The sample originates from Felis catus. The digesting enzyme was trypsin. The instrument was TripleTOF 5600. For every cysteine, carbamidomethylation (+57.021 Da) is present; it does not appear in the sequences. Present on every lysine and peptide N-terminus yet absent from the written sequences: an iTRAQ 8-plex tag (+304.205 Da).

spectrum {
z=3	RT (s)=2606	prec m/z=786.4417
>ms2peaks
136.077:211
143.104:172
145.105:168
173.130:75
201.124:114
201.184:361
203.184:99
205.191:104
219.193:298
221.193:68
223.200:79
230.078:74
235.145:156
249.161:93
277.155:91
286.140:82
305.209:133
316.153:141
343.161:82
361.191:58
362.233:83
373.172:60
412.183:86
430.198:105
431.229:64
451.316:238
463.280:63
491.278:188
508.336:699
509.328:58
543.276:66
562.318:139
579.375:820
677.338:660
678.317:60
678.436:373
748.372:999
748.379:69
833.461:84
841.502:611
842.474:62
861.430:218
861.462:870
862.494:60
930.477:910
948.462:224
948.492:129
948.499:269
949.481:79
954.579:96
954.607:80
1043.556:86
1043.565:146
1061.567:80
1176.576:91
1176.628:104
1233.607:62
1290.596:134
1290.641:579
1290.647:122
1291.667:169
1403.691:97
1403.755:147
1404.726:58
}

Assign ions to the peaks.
{"930.477": "b7-H2O", "861.462": "b6", "579.375": "y3", "508.336": "y2", "677.338": "b4", "841.502": "y5", "678.436": "y4", "451.316": "y1", "136.077": "Y immonium", "491.278": "b2", "1403.755": "b12", "1043.565": "b8-H2O", "562.318": "b3", "305.209": "tag ion", "948.492": "b7", "1290.647": "b11", "201.124": "internal LS", "1176.628": "b9", "954.579": "y6", "249.161": "internal IY-CO", "277.155": "internal IY", "833.461": "a6", "362.233": "b1", "286.140": "internal LDG", "343.161": "internal LDGG", "1061.567": "b8", "230.078": "internal DGG", "748.379": "b5", "463.280": "a2", "1233.607": "b10", "373.172": "internal SLDG"}

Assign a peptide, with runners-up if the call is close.
GEADALSLDGGLIYVAGK [0.99]

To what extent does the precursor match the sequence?
Theory gives m/z 786.4439; the error is then -2.8 ppm.